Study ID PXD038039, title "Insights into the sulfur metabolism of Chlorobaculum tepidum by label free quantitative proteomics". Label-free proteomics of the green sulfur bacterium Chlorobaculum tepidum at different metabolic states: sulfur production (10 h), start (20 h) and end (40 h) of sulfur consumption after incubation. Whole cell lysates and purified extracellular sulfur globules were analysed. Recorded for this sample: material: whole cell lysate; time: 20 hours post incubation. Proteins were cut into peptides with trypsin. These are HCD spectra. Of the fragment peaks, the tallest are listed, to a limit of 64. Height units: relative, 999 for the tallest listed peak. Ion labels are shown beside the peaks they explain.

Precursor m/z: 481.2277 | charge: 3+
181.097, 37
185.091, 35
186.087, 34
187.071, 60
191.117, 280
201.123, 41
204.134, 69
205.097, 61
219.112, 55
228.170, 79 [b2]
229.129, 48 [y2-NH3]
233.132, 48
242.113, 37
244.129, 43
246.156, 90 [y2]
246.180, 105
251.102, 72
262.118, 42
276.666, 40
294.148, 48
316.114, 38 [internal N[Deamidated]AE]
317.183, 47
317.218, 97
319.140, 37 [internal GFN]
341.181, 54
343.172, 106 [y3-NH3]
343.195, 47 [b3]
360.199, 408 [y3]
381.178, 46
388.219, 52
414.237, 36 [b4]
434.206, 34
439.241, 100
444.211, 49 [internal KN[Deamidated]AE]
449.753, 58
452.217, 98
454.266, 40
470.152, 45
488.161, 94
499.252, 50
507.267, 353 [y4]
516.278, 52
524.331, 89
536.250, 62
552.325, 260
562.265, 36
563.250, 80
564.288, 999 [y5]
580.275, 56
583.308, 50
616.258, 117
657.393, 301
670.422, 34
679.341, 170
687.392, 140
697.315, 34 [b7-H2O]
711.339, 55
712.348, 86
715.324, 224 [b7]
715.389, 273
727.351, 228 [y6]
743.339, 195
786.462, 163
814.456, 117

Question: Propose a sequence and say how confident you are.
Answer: VKN[Deamidated]AEGDYGFNAR
How sure: 0.98
Also possible: nothing close

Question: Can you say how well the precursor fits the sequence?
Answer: The m/z calculates to 481.2284, so the error is -1.4 ppm.

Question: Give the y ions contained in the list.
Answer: y2, y3, y4, y5 and y6.

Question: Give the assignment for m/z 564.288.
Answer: The ion at m/z 564.288 is y5, corresponding to the last 5 residues (GFNAR), charge 1+.

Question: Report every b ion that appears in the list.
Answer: b2, b3, b4 and b7.